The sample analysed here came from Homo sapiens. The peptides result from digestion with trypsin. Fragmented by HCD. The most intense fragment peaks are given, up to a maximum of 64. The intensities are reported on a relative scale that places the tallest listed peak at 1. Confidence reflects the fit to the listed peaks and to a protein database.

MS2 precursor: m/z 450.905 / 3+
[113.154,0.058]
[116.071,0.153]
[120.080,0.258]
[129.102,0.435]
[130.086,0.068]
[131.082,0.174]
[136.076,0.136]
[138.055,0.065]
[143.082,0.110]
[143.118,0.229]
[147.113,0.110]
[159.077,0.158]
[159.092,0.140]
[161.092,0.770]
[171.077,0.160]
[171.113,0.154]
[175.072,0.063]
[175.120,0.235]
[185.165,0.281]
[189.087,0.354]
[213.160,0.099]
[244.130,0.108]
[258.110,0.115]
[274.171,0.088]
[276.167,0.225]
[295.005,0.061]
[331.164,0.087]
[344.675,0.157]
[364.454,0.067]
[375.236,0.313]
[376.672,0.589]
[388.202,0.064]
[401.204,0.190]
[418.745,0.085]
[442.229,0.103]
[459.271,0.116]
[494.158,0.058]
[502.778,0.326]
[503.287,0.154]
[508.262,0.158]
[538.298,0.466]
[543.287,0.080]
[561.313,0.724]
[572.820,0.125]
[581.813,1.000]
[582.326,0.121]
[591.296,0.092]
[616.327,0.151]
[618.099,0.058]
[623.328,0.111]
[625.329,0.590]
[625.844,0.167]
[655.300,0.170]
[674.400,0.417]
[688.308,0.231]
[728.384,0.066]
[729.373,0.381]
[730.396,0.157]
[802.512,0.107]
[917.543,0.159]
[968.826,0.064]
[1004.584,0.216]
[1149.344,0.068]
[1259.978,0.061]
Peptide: TSSASDKLWVTR - secure
PTMs: none
Calculated mass: 1349.6939 Da
Matched intensity: 52%
Bond coverage: 10 of 11
Observed mass: 1349.693 Da
What each peak is: int. SA-CO at 131.082; int. SA at 159.077; immonium W at 159.092; a2+ at 161.092; b2-H2O+ at 171.077; int. SS at 175.072; y1+ at 175.120; b2+ at 189.087; int. DK at 244.130; b3-H2O+ at 258.110; y2+ at 276.167; int. SDK at 331.164; y3+ at 375.236; y7++ at 459.271; y8++ at 502.778; y9++ at 538.298; y4+ at 561.313; y10-H2O++ at 572.820; y10++ at 581.813; y11-H2O++ at 616.327; y11++ at 625.329; y5+ at 674.400